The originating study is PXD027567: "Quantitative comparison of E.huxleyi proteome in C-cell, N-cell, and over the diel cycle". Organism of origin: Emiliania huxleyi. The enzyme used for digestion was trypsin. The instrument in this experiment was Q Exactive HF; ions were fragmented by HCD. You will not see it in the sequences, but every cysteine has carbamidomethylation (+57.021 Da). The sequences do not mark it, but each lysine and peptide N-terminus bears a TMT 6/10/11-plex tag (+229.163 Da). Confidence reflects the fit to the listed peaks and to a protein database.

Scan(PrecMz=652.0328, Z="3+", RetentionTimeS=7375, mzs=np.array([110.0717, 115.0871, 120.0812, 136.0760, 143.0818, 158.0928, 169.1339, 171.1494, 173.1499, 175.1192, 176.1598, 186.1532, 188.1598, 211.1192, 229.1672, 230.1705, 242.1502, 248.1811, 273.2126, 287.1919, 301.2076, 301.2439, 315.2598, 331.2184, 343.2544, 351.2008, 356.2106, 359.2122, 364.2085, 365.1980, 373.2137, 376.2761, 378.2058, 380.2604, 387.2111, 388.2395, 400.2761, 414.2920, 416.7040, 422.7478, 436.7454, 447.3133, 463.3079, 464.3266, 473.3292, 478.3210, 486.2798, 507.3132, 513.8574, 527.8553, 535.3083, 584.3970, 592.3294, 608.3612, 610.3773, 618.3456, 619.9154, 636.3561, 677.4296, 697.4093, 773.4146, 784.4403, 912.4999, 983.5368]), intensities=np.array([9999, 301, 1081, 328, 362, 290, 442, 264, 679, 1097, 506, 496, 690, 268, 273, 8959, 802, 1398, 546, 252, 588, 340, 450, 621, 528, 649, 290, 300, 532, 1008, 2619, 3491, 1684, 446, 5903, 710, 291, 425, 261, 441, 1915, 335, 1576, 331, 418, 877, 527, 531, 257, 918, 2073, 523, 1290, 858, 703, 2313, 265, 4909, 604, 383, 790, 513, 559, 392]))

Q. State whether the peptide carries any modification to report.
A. No reportable modification.

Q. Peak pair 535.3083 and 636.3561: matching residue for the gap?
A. Subtraction gives 101.0478, which matches the residue mass of threonine (T) (101.0477).

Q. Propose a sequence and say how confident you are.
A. TGFTHVVAGASSFSK [0.99]

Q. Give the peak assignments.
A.
imm. H: 110.07
whole tag: 230.17
b5++: 387.21
b4: 636.36
y1: 376.28
b4-H2O: 618.35
b3: 535.31
b6++: 436.75
b5-H2O++: 378.21
y2: 463.31
imm. F: 120.08
a4: 608.36
b5: 773.41
b2: 388.24
y3: 610.38
b1: 331.22
y7: 912.50
a3: 507.31
b7++: 486.28
y5: 784.44
y8: 983.54
y4: 697.41

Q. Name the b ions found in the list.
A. b1, b2, b3, b4, b5, b6 and b7.

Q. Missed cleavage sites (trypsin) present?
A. No, none.